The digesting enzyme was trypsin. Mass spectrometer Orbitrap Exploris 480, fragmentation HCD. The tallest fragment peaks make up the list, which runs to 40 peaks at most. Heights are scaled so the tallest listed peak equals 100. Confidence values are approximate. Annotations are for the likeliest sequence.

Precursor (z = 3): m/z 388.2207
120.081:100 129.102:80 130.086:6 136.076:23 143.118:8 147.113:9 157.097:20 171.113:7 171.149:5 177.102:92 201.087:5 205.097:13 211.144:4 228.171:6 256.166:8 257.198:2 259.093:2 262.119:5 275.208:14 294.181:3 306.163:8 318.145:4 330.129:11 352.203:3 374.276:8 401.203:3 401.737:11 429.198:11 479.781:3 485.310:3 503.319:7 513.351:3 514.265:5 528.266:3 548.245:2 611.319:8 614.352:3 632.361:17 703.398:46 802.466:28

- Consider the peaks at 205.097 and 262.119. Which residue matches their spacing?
  The interval measures 57.022 and matches glycine (G), residue mass 57.021.

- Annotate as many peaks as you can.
  F immonium: 120.081
y1-H2O: 129.102
y1-NH3: 130.086
VA-CO internal: 143.118
y1: 147.113
GV internal: 157.097
VA internal: 171.113
a2: 177.102
AE internal: 201.087
b2: 205.097
VK internal: 228.171
GVV internal: 256.166
y2-H2O: 257.198
EE internal: 259.093
b3: 262.119
y2: 275.208
AEE internal: 330.129
y6^2: 352.203
y3: 374.276
y7^2: 401.737
VAEE internal: 429.198
y9^2: 479.781
y4-H2O: 485.310
y4: 503.319
y5-H2O: 614.352
y5: 632.361
y6: 703.398
y7: 802.466

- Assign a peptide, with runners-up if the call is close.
  GFGVVAEEVKK
Probability: 99%

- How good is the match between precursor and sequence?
  m/z (calc) = 388.2204; error = +0.8 ppm.

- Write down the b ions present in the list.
  b2 and b3.

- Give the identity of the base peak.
  Peak at m/z 120.081, assigned F immonium: the immonium ion of phenylalanine.

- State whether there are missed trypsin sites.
  Missed cleavages: 1; C-terminal to K10.